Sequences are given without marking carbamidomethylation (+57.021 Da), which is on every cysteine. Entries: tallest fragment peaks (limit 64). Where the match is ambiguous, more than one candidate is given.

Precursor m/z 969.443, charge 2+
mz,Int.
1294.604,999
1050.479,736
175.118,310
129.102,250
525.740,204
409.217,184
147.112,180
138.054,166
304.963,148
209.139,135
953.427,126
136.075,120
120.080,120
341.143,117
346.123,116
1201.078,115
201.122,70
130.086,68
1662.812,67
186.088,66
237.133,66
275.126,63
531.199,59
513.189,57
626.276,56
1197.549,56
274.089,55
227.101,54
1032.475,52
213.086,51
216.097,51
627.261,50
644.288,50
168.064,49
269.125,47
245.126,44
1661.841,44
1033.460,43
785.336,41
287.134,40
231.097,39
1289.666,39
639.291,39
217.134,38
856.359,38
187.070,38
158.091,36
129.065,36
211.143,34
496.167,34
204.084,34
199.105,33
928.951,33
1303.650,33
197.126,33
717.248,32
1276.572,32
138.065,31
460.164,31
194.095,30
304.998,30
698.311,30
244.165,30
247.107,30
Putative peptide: ANTEDLPFPPASSSDSFR
Probability: 99%
Alternative assignments: none in contention
Mods: none
Elemental formula: C84H124N22O31
Calculated monoisotopic mass: 1936.8803 Da
Share of listed intensity explained: 63%
Bonds covered: 11 of 17
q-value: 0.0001
Source protein: Phosphatidylserine decarboxylase proenzyme, mitochondrial (Pisd, Q8BSF4)
Residues: 220-237
Observed mass: 1936.871 Da
Peak annotations: y1 = 175.118, y3 = 409.217, y6 = 698.311, y7 = 785.336, y9 = 953.427, y10 = 1050.479, y10++ = 525.740, y11 = 1197.549, y12 = 1294.604, b2 = 186.088, b3 = 287.134, b5 = 531.199, b6 = 644.288, y10-H2O = 1032.475, y10-NH3 = 1033.460, y12-H2O = 1276.572, y12-NH3++ = 639.291, b3-H2O = 269.125, b5-H2O = 513.189, b6-H2O = 626.276, b6-NH3 = 627.261, a2 = 158.091, internal LP = 211.143, internal TE-H2O = 213.086, internal NT = 216.097, internal PF-CO = 217.134, internal TE = 231.097, internal PF = 245.126, internal TED = 346.123, internal NTED = 460.164, Imm-F = 120.080

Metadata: Taxon: Mus musculus. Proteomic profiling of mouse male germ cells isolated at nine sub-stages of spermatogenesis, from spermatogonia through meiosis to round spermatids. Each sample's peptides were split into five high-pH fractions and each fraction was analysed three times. Digested with trypsin. Acquired on Q Exactive HF with HCD.